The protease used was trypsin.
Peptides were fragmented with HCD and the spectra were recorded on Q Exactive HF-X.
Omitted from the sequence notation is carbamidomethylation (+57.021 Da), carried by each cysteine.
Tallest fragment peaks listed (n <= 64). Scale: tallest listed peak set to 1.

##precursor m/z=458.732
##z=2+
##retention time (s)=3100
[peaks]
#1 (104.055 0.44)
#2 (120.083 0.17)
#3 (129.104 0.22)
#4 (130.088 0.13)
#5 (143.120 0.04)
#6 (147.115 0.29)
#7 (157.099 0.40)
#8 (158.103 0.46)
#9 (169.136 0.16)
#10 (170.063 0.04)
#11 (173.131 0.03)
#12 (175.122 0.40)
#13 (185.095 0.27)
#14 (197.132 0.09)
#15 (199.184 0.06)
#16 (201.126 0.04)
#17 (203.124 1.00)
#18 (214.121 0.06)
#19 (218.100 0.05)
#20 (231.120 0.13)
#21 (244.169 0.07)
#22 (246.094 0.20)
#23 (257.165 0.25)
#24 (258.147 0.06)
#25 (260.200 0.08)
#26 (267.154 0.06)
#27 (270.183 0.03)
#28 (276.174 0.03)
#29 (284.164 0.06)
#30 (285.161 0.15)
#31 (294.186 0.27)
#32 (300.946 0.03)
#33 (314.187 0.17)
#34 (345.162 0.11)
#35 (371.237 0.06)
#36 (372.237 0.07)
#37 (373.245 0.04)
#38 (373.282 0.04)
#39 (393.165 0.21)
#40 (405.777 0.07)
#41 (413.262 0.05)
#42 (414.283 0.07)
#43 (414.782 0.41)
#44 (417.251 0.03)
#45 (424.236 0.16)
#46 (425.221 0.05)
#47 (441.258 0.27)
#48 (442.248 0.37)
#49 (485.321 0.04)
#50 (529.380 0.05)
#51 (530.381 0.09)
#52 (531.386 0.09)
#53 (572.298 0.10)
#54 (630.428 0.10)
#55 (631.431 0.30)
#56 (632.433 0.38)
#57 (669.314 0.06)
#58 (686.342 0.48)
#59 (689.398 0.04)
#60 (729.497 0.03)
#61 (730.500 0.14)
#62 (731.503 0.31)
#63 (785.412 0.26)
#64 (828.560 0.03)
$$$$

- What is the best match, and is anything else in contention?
  MVNMFFK (99%)

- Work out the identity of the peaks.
  * 104.06 = imm. M
* 120.08 = imm. F
* 129.10 = y1-H2O+
* 130.09 = y1-NH3+
* 147.12 = y1+
* 203.12 = a2+
* 231.12 = b2+
* 276.17 = y2-H2O+
* 294.19 = y2+
* 345.16 = b3+
* 393.17 = int(NMF)
* 441.26 = y3+
* 572.30 = y4+
* 669.31 = y5-NH3+
* 686.34 = y5+
* 785.41 = y6+